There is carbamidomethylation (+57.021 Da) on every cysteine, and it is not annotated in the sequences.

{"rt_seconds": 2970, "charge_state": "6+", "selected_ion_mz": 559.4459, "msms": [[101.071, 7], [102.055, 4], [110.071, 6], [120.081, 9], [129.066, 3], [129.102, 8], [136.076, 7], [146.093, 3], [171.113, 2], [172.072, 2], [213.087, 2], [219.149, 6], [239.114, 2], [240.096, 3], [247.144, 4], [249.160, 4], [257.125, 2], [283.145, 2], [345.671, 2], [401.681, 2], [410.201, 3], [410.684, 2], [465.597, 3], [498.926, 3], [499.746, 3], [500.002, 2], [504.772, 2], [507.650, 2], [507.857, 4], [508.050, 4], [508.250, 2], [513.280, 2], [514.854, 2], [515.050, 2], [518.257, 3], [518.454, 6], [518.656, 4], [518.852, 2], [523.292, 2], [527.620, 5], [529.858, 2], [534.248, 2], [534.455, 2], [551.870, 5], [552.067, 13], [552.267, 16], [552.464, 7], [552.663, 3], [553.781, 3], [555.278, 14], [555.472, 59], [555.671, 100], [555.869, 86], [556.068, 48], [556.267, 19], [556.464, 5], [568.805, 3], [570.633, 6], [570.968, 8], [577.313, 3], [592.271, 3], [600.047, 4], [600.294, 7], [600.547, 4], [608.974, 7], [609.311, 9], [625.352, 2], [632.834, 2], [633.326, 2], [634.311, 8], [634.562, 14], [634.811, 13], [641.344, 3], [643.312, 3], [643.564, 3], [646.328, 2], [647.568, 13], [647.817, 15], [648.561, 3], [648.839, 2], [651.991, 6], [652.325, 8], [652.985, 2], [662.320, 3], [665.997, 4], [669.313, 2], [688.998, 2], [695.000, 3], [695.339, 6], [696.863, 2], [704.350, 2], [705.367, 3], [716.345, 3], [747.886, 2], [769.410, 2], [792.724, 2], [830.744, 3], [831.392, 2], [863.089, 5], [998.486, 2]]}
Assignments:
mz,ion
641.34,y(6)
513.28,y(9)^2
577.31,y(10)^2
705.37,y(12)^2
769.41,y(13)^2
998.49,y(17)^2
666.00,y(17)^3
830.74,y(21)^3
863.09,y(22)^3
247.14,b(2)
410.20,b(3)
523.29,b(4)
129.10,y(1)-H2O
504.77,y(9)-NH3^2
568.81,y(10)-NH3^2
632.83,y(11)-NH3^2
696.86,y(12)-NH3^2
219.15,a(2)
101.07,imm. Q
102.06,imm. E
110.07,imm. H
120.08,imm. F
136.08,imm. Y
Sequence: VFYLAGNPDIEHPETMQQQQQQKSHGGRK [90%]
Mods: none | Share of listed intensity explained: 13% | Cleavages seen: 11 of 28 | Precursor neutral mass: 3350.632 Da | Residues whose order the peaks leave open: V1-F2, A5-N7, D9-H12, P13-M16, Q21-K23, S24-K29

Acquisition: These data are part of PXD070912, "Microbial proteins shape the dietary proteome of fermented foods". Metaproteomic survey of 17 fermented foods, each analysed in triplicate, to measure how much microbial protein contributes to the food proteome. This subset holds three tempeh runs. Sample conditions: material: tempeh; extract: SDS lysate, S-Trap tryptic peptides. Enzyme used for proteolysis: trypsin. Acquisition details: instrument Orbitrap Exploris 480, fragmentation HCD.